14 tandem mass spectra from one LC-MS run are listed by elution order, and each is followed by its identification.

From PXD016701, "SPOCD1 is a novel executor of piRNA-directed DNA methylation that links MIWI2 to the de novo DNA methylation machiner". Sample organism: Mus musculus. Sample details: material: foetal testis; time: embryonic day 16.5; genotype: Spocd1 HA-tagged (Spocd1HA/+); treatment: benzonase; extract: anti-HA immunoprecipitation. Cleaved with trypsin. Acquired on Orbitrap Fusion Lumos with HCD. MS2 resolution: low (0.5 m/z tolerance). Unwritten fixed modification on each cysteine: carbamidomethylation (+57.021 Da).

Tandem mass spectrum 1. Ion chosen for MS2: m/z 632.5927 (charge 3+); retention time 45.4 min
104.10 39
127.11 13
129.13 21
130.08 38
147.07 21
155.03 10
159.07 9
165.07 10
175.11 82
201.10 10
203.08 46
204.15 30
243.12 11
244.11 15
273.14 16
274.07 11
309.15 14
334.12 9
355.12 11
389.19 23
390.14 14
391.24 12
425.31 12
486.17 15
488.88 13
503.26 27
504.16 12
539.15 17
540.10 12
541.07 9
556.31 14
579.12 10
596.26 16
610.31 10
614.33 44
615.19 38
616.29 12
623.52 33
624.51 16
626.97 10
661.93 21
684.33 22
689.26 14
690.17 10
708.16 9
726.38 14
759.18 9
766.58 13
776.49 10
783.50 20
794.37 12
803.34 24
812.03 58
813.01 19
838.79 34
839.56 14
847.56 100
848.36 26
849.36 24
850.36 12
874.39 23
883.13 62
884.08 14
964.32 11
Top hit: MAAGNENEDDCWNGKGK
Chance of being right: 0.99
Alternative assignments: none close
Explained peaks:
imm(M) 104.10
y_1-17 130.08
y_1 147.07
imm(W) 159.07
a_2 175.11
b_2 203.08
y_2 204.15
y_4 389.19
y_7^2 425.31
y_5 503.26
y_5 M+1 504.16
y_11^2 661.93
y_6 689.26
y_12^2 726.38
y_13^2 783.50
y_14^2 812.03
y_15^2 847.56
y_7 849.36
y_7 M+1 850.36
y_16^2 883.13
y_8 964.32

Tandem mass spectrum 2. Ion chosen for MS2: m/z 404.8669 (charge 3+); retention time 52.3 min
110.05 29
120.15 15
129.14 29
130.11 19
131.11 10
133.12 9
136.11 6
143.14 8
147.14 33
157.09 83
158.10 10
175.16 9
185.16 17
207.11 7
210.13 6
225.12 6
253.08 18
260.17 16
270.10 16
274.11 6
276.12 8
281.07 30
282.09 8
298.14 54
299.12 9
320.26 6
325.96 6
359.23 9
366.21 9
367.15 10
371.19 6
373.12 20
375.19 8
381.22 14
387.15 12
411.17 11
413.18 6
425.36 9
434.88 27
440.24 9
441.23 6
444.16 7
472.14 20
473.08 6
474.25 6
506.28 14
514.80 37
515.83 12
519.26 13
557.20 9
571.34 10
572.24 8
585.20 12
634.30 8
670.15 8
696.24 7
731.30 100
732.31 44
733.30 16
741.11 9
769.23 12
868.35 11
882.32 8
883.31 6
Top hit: ALCHPDCVLK
Chance of being right: 0.99
Alternative assignments: none close
Explained peaks:
imm(H) 110.05
y_1 147.14
a_2 157.09
b_2 185.16
y_2 260.17
b_5-18^2 281.07
y_3 359.23
y_6^2 366.21
y_7^2 434.88
y_8^2 514.80
y_4 519.26
y_9^2 571.34
y_5 634.30
y_6 731.30
y_6 M+1 732.31
y_7 868.35

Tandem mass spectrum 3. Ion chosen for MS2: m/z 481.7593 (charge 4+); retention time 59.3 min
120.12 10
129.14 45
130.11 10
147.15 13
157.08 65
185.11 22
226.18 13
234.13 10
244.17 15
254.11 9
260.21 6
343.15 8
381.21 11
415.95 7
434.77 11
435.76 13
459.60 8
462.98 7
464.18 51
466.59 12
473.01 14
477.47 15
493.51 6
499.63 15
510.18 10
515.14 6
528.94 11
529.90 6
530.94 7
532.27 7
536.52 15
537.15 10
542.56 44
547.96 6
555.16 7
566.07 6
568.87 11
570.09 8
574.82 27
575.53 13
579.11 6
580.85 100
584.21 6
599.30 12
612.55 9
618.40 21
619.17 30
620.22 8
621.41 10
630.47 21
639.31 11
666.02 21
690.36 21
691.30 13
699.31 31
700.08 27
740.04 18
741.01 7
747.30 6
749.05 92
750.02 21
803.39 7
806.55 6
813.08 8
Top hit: ALDKVFRPETKEEFSK
Chance of being right: 0.99
Alternative assignments: none close
Explained peaks:
imm(F) 120.12
y_1-18 129.14
y_1 147.15
a_2 157.08
b_2 185.11
y_2 234.13
y_3 381.21
b_7^2 415.95
y_7^2 434.77
b_8^2 464.18
precursor-18^4 477.47
y_8^2 or y_12^3 499.63
y_4 510.18
b_9^2 528.94
y_13^3 542.56
y_9^2 547.96
y_14^3 580.85
y_5 639.31
y_11^2 699.31
y_12^2 749.05
y_13^2 813.08

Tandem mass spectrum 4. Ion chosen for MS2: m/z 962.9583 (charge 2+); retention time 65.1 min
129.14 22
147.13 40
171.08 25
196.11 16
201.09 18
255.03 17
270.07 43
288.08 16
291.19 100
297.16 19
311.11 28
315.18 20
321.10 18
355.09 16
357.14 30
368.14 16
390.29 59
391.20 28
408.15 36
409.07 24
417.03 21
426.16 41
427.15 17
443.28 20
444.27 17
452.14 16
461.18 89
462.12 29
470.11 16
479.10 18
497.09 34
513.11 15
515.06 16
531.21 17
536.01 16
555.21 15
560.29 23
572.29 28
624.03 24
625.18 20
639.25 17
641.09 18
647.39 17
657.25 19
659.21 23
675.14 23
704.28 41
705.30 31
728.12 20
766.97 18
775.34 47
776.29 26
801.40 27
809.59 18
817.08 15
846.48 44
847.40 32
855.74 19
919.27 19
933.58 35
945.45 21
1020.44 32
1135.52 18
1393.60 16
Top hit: EGTSSAGSLDSSAAGSVAVGSK
Chance of being right: 0.99
Alternative assignments: none close
Explained peaks:
y_1-18 129.14
y_1 147.13
b_3-18 270.07
b_3 288.08
y_3 291.19
b_4-18 357.14
y_4 390.29
y_5-18 443.28
y_5 461.18
b_6-18 515.06
y_6 560.29
b_7-18 572.29
y_7 647.39
b_8-18 659.21
y_8 704.28
y_9 775.34
y_9 M+1 776.29
y_10 846.48
y_11 933.58
y_12 1020.44
y_13 1135.52

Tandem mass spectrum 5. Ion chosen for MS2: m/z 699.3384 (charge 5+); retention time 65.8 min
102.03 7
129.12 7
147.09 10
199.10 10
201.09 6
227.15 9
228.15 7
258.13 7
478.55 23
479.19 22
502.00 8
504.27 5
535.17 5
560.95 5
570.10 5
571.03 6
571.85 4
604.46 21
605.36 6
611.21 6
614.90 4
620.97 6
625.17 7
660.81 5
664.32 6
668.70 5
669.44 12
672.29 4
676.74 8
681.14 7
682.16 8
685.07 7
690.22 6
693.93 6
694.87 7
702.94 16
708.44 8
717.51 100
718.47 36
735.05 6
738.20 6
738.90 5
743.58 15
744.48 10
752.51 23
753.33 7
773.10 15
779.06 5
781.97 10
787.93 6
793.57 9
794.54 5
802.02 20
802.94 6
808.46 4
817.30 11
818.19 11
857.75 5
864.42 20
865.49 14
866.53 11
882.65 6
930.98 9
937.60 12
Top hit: QDSNRSEKETTQVVQEAEPESGAQPRPGYFK
Chance of being right: 0.99
Alternative assignments: none close
Explained peaks:
y_1-18 129.12
y_1 147.09
b_2-17 227.15
y_11^2 604.46
y_5 611.21
b_12^2 702.94
y_13^2 717.51
b_13^2 752.51
y_14^2 781.97
b_14^2 802.02
b_7 or y_15^2 817.30
y_7 864.42
y_7 M+1 865.49

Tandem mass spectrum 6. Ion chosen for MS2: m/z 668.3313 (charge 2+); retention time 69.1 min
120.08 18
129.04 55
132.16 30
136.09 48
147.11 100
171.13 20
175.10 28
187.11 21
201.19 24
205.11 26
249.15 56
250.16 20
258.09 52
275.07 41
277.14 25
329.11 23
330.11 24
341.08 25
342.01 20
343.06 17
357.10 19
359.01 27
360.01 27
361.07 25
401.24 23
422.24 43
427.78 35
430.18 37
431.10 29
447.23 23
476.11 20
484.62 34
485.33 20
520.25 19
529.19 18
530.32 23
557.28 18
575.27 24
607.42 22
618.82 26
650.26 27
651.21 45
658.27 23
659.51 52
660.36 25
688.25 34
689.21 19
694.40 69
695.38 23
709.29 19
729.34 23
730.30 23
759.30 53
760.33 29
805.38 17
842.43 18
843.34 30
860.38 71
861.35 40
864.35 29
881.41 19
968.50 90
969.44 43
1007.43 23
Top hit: AGEAFTALQNEGK
Chance of being right: 0.99
Alternative assignments: none close
Explained peaks:
imm(F) 120.08
b_2 129.04
y_1 147.11
y_2-17 187.11
b_3 258.09
b_4 329.11
y_4 447.23
b_5 476.11
y_5-18 557.28
y_5 575.27
precursor-18^2 659.51
y_6 688.25
y_6 M+1 689.21
y_7 759.30
y_7 M+1 760.33
y_8-18 842.43
y_8-17 843.34
y_8 860.38
y_8 M+1 861.35
y_9 1007.43

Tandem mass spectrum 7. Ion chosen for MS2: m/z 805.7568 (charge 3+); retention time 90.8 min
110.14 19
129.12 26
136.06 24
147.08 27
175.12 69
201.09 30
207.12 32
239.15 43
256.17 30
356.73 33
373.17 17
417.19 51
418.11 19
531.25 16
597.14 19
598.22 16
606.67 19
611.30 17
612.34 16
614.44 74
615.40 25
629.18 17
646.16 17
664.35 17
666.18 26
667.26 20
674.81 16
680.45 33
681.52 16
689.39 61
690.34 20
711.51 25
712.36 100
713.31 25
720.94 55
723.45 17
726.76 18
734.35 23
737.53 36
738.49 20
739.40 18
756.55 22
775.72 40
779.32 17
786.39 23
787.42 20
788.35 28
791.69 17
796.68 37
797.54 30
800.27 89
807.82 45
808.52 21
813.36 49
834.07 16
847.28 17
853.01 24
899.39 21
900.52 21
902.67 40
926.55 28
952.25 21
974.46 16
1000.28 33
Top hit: VRPCVVYGGAEIGQQIRDLER
Chance of being right: 0.90
Alternative assignments: none close
Explained peaks:
imm(Y) 136.06
y_1 175.12
b_2-17 239.15
b_2 256.17
y_3 417.19
y_3 M+1 418.11
y_10^2 614.44
b_6 711.51
y_19^3 720.94
b_15^2 807.82
y_15^2 853.01
y_16^2 902.67
y_17^2 952.25
b_18^2 1000.28

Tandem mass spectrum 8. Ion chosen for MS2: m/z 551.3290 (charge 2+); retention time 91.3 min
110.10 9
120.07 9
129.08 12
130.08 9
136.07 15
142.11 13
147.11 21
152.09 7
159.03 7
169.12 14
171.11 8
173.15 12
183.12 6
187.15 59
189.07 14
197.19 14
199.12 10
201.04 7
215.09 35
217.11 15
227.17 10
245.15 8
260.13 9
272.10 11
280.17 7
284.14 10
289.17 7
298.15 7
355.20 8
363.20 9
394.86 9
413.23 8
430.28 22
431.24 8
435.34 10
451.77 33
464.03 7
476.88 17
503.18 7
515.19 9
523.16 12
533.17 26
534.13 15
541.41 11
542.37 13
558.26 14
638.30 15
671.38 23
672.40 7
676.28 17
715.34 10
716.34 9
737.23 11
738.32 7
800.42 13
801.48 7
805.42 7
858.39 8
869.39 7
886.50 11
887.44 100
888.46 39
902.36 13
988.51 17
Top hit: LTSELQGLLK
Chance of being right: 0.99
Alternative assignments: none close
Explained peaks:
y_1-18 129.08
y_1 147.11
a_2 187.15
b_2 215.09
y_2 260.13
y_5^2 280.17
b_3-18 284.14
y_3-18 355.20
y_4 430.28
precursor-18^2 542.37
y_5 558.26
y_6 671.38
y_7 800.42
y_7 M+1 801.48
y_8-18 869.39
y_8 887.44
y_8 M+1 888.46
y_9 988.51

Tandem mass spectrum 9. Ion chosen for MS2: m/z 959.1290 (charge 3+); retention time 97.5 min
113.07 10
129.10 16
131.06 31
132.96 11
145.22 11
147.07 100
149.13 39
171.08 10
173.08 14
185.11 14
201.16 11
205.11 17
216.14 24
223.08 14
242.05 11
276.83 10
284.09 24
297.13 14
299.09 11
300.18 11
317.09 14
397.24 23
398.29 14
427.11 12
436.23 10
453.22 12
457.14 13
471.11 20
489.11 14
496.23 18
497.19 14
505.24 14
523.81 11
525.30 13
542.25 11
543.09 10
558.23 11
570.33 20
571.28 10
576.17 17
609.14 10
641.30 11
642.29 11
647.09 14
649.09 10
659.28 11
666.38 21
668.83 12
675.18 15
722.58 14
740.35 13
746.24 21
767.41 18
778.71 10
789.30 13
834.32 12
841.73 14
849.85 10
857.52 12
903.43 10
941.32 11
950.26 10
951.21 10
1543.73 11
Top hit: ATSQTVATCGGEAVCVIDCQTGLVLHK
Chance of being right: 0.90
Alternative assignments: none close
Explained peaks:
y_1-18 129.10
b_3^2 131.06
y_1 147.07
b_2 173.08
b_3-18 242.05
y_2 284.09
y_3 397.24
b_5-18 471.11
b_5 489.11
y_4 496.23
b_6-18 570.33
b_7-18 641.30
b_7 659.28
y_6 666.38
y_7 767.41
b_9-17 903.43
y_17^2 950.26

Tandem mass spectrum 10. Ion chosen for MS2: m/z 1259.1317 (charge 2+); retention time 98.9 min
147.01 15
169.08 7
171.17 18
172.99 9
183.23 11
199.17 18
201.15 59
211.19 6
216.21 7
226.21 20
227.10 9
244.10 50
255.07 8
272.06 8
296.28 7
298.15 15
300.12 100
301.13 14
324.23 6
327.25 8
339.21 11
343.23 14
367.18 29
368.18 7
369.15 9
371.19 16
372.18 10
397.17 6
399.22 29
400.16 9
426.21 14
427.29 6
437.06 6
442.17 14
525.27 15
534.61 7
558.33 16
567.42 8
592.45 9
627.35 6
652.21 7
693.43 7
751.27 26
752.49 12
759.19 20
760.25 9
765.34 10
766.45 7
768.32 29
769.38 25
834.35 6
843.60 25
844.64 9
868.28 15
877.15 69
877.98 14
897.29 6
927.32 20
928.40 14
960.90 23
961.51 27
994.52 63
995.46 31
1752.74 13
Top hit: AEVVPTPAPQTDAMDPEPLSQVPK
Chance of being right: 0.99
Alternative assignments: none close
Explained peaks:
y_1 147.01
a_2 172.99
b_2 201.15
y_2-18 226.21
y_2 244.10
a_3 272.06
b_3 300.12
y_3 343.23
a_4 371.19
b_4 399.22
b_4 M+1 400.16
y_5 558.33
b_8 765.34
y_7 768.32
a_9 834.35
y_16^2 877.15
y_8 897.29
y_18^2 960.90
y_9 994.52
y_9 M+1 995.46
y_16 1752.74

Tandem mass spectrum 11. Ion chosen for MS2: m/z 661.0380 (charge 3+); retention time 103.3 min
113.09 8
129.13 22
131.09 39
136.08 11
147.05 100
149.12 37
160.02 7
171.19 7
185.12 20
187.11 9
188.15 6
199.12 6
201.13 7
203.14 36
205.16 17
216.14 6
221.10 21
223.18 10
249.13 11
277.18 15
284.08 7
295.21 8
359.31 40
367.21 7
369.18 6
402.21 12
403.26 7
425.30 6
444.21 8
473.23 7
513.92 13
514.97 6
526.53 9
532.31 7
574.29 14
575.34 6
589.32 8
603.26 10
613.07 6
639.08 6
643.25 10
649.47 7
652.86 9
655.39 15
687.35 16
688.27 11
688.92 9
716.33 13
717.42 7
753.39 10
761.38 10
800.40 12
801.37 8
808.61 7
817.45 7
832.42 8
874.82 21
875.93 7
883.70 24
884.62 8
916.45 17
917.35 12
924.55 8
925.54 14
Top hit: QSPAGVDKAVEVLLTAPTGK
Chance of being right: 0.90
Alternative assignments: none close
Explained peaks:
y_1 147.05
y_2-17 187.11
b_2-17 199.12
b_2 216.14
b_4-17 367.21
y_4 402.21
y_5 473.23
y_6 574.29
y_6 M+1 575.34
y_7 687.35
y_8 800.40
y_8 M+1 801.37
y_18^2 883.70

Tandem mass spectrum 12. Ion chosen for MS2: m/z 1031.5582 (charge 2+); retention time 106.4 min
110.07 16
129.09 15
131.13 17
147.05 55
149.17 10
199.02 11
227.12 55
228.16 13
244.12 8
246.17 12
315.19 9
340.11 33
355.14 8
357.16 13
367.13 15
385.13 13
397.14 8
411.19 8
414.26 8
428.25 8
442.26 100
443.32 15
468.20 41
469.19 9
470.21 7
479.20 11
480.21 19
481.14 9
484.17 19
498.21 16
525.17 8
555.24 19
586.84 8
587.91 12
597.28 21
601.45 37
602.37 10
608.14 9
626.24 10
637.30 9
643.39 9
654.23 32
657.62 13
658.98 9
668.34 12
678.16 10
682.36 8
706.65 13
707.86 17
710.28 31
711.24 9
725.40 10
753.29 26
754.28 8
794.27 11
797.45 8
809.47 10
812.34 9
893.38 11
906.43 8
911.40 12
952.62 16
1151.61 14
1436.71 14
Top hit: SAPELQGEVPEQELLPVVK
Chance of being right: 0.99
Alternative assignments: none close
Explained peaks:
y_1-18 129.09
a_2 131.13
y_1 147.05
y_2 246.17
a_4 357.16
b_4-18 367.13
b_4 385.13
y_4 442.26
y_4 M+1 443.32
b_5-18 480.21
b_5 498.21
y_5 555.24
b_6 626.24
y_6 668.34
b_8-18 794.27
y_7 797.45
b_8 812.34
b_9-18 893.38
b_9 911.40
y_17^2 952.62
y_10 1151.61
y_13 1436.71

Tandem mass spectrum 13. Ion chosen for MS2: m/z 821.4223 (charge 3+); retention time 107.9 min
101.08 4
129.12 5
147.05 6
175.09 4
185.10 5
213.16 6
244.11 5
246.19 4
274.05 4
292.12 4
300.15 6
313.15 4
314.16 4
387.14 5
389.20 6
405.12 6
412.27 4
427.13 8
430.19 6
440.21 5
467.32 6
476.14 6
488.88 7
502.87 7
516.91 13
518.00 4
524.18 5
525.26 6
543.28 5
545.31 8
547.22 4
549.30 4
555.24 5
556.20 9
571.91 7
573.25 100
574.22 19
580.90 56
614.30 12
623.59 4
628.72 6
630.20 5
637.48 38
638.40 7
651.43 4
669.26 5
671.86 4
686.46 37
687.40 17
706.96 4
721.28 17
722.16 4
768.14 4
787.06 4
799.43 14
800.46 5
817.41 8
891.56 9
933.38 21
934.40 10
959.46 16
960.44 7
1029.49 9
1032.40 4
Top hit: AIQVHGDPDVQLVMCILPSNQK
Chance of being right: 0.99
Alternative assignments: none close
Explained peaks:
y_1 147.05
b_2 185.10
b_3 313.15
y_3 389.20
b_4 412.27
y_4 476.14
b_10^2 516.91
b_5 549.30
y_5-18 555.24
y_5-17 556.20
y_5 573.25
y_5 M+1 574.22
b_11^2 580.90
b_12^2 637.48
y_6 686.46
y_6 M+1 687.40
b_7 721.28
b_7 M+1 722.16
y_7 799.43
b_9 933.38
b_9 M+1 934.40
y_8 959.46
y_8 M+1 960.44
b_10 1032.40

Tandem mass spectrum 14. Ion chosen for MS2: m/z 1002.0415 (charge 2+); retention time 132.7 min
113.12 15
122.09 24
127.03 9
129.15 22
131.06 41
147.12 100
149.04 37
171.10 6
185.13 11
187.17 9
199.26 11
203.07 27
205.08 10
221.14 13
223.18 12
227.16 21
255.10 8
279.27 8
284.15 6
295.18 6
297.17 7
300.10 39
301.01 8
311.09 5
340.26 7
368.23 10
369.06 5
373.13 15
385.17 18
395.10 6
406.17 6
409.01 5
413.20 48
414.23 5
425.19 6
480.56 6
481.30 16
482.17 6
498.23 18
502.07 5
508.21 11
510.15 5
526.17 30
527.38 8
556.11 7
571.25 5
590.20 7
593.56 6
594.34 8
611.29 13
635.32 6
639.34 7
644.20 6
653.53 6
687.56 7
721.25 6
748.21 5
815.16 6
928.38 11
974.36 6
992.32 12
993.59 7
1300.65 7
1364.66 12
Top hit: GEILLLPELSFM[Oxidation]TGIPEK
Chance of being right: 0.90
Alternative assignments: none close
Explained peaks:
y_1-18 129.15
y_1 147.12
b_2 187.17
b_3 300.10
y_3 373.13
a_4 385.17
b_4-18 395.10
b_4 413.20
b_4 M+1 414.23
a_5 498.23
b_5-18 508.21
b_5 526.17
a_6 611.29
b_6 639.34
y_6 644.20
y_12 1364.66